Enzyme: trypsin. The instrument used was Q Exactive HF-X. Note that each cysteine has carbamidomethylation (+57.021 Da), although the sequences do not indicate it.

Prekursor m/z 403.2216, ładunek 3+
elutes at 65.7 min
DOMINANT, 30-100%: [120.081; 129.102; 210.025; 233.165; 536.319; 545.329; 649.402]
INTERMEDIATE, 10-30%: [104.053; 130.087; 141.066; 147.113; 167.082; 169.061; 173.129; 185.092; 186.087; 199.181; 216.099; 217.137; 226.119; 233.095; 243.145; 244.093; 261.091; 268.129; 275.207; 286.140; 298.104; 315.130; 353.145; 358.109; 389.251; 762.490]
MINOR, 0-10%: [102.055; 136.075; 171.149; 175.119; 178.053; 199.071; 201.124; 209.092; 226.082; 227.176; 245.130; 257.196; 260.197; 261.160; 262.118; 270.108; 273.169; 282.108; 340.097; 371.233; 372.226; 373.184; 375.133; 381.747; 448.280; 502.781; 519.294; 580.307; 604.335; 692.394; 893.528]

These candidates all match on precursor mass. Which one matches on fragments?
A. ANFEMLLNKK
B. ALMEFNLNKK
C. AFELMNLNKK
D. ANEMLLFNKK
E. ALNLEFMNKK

ANEMLLFNKK, listed as D.

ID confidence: 0.99
Peak annotations: [(120.08, "F immonium"), (536.32, "y4"), (129.10, "y1-H2O"), (649.40, "y5"), (389.25, "y3"), (147.11, "y1"), (762.49, "y6"), (169.06, "b2-NH3"), (186.09, "b2"), (275.21, "y2"), (315.13, "b3"), (104.05, "M immonium"), (298.10, "b3-NH3"), (130.09, "y1-NH3"), (372.23, "y3-NH3"), (519.29, "y4-NH3"), (375.13, "int(NEM)"), (502.78, "y8-H2O(2+)"), (893.53, "y7"), (381.75, "y6(2+)"), (257.20, "y2-H2O"), (102.06, "E immonium")]